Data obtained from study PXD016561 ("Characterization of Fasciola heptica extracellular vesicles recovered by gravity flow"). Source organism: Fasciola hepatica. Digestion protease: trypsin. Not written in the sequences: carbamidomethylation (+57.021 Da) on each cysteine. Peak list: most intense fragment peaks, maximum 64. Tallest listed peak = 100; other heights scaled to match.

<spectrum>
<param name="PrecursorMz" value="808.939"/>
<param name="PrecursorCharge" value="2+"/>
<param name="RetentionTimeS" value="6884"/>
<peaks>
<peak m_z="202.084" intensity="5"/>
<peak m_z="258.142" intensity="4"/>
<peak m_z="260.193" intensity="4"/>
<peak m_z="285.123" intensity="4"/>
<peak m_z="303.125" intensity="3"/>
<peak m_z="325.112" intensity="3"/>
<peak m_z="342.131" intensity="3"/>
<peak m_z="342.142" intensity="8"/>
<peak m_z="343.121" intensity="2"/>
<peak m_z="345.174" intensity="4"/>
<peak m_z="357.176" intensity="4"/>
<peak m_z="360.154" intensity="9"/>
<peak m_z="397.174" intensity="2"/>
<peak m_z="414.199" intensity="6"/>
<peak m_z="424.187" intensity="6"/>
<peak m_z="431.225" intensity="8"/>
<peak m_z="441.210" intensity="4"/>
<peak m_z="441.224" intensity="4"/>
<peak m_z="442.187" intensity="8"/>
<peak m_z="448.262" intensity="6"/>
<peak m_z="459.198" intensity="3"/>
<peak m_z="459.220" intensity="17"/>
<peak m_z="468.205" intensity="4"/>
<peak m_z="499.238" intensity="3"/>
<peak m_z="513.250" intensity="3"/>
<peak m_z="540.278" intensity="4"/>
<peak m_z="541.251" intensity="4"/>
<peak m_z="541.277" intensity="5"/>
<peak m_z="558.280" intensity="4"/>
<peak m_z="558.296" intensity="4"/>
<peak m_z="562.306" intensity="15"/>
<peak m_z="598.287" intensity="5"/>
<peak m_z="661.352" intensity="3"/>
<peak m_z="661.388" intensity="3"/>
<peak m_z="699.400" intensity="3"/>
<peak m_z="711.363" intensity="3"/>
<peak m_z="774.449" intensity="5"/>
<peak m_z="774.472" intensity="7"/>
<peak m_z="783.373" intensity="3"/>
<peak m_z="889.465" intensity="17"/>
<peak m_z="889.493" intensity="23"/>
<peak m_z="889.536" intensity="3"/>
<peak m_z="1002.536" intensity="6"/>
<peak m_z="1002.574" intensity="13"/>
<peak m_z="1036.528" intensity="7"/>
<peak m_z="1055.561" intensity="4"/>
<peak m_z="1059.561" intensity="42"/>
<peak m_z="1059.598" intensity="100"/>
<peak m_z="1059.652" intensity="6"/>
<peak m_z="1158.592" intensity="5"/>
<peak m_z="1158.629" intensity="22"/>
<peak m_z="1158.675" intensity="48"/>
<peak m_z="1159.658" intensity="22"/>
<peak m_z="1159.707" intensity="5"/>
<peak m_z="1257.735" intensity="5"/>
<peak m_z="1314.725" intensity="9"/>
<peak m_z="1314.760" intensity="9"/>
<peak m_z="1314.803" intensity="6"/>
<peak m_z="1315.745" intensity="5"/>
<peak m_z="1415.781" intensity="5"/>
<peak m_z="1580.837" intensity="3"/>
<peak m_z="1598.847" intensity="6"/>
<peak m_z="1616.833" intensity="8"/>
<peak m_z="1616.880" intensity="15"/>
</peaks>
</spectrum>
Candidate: NSTGVVGIDLVNGMIK
Match confidence: 99%
PTMs: none | Elemental formula: C69H121N19O23S | Theoretical neutral mass: 1615.8603 Da | Intensity explained: 59% | Backbone bonds with an ion: 12 of 15 | Protein match: Syntenin-1 (D915_004089, A0A4E0RZZ4) | Protein positions: 36-51
Ions assigned: y2+ 260.193 | y4+ 448.262 | y5+ 562.306 | y6+ 661.388 | y7+ 774.449 | y8+ 889.493 | y9+ 1002.574 | y10+ 1059.598 | y11+ 1158.675 | y12+ 1257.735 | y13+ 1314.760 | y14+ 1415.781 | b2+ 202.084 | b3+ 303.125 | b4+ 360.154 | b5+ 459.220 | b6+ 558.296 | b11+ 1055.561 | y4-NH3+ 431.225 | y14-H2O++ 699.400 | b3-H2O+ 285.123 | b4-H2O+ 342.142 | b4-NH3+ 343.121 | b5-H2O+ 441.210 | b5-NH3+ 442.187 | b6-H2O+ 540.278 | b6-NH3+ 541.251 | b7-NH3+ 598.287 | b8-NH3+ 711.363 | precursor+ 1616.880